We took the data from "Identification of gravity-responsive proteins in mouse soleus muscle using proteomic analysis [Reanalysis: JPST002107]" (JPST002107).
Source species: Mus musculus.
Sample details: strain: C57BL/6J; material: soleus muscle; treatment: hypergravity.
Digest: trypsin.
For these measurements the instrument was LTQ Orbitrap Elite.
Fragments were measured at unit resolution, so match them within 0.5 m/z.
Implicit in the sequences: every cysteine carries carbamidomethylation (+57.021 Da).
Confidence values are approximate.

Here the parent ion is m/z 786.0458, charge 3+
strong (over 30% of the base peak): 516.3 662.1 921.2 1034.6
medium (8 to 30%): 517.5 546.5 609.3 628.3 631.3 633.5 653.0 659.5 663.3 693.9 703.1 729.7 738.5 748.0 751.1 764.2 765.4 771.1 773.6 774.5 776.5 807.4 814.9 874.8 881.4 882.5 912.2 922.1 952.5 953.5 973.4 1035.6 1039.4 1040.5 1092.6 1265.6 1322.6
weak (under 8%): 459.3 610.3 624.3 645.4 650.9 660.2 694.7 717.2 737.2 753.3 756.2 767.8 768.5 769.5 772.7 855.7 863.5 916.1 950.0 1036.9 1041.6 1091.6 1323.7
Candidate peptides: none found